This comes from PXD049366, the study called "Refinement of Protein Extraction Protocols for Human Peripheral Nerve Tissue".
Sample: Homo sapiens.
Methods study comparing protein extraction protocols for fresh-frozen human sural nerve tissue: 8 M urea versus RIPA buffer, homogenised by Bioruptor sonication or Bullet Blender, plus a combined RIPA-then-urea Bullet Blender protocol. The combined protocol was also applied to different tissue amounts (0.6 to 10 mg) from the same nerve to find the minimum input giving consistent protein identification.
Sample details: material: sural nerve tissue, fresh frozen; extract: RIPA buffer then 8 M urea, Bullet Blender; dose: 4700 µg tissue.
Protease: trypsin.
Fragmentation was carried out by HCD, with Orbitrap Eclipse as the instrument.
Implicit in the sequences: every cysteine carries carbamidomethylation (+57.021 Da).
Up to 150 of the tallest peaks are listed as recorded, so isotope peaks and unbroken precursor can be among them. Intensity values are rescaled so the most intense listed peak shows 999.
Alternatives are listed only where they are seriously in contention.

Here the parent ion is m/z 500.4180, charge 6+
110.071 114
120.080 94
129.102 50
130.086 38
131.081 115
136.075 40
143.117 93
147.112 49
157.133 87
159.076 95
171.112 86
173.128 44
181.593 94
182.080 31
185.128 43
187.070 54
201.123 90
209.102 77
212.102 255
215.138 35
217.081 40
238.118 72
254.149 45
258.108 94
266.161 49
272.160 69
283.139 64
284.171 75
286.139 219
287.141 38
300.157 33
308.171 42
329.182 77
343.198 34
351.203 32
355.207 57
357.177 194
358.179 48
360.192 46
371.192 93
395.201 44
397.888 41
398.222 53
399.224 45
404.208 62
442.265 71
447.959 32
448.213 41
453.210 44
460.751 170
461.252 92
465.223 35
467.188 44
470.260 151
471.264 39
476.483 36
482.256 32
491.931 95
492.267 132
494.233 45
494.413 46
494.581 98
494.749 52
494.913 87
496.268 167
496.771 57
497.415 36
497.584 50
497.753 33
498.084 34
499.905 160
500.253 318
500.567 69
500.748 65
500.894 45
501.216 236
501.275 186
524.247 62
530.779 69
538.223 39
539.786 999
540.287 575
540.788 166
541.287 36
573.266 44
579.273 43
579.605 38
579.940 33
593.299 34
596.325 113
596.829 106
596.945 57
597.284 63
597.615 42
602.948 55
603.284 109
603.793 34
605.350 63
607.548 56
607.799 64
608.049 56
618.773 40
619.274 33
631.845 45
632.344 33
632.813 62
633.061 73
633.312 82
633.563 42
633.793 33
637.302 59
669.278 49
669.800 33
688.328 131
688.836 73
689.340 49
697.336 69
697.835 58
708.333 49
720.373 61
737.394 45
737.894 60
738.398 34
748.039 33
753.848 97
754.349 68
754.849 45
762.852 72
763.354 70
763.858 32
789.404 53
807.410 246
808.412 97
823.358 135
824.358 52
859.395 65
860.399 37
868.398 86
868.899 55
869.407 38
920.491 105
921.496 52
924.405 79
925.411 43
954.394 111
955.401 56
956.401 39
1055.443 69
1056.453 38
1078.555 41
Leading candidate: VADALTN[Deamidated]AVAHVDDMPNALSALSDLHAHK
Conf.: 85%
Could also be: another sequence or form (15%)
Modified residues: deamidation on N7; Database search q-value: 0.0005; From protein: Hemoglobin subunit alpha (HBA1, P69905); Residues: 63-91; Order taken from the database: V1-A2, T6-D14, P16-N17
Fragment annotation: immonium H 110.071 | y1-18 129.102 | y1-17 130.086 | internal-SA-28 131.081 | a2 143.117 | y1 147.112 | internal-AL-28 157.133 | internal-SA 159.076 | b2 171.112 | internal-LS-28 173.128 | internal-AL 185.128 | internal-AD 187.070 | internal-LS 201.123 | internal-AH 209.102 | internal-PN 212.102 | internal-LT 215.138 | internal-TN[Deamidated] 217.081 | internal-ALS-18 254.149 | internal-ADA 258.108 | y2-18 266.161 | internal-ALS 272.160 | internal-PNA 283.139 | y2 284.171 | b3 286.139 | b3 isotope 287.141 | internal-DAL 300.157 | internal-VAH 308.171 | a4 329.182 | internal-ALSA 343.198 | y3 355.207 | b4 357.177 | b4 isotope 358.179 | y10^3 360.192 | internal-ADAL 371.192 | y7-18^2 395.201 | y11^3 397.888 | y11^3 isotope 398.222 | y7^2 404.208 | a5 442.265 | internal-SDLH 453.210 | y8^2 460.751 | y8^2 isotope 461.252 | internal-HVDD 467.188 | b5 470.260 | b5 isotope 471.264 | y14^3 491.931 | y4 492.267 | y9^2 496.268 | y9^2 isotope 496.771 | precursor-18^6 497.415 | precursor-17^6 497.584 | precursor-17^6 isotope 497.753 | y10-18^2 530.779 | y10^2 539.786 | y10^2 isotope 540.287 | y10^2 2nd isotope 540.788 | y10^2 3rd isotope 541.287 | y11^2 596.325 | y11^2 isotope 596.829 | y5 605.350 | y12^2 631.845 | y12^2 isotope 632.344 | b14-18^2 688.328 | b14^2 697.336 | b14^2 isotope 697.835 | y6 720.373 | y14^2 737.394 | y14^2 isotope 737.894 | y14^2 2nd isotope 738.398 | b15-18^2 753.848 | b15-18^2 isotope 754.349 | b15-18^2 2nd isotope 754.849 | b15^2 762.852 | b15^2 isotope 763.354 | b15^2 2nd isotope 763.858 | y7-18 789.404 | y7 807.410 | y7 isotope 808.412 | b17-18^2 859.395 | b17^2 868.398 | b17^2 isotope 868.899 | b17^2 2nd isotope 869.407 | y8 920.491 | y8 isotope 921.496 | y10 1078.555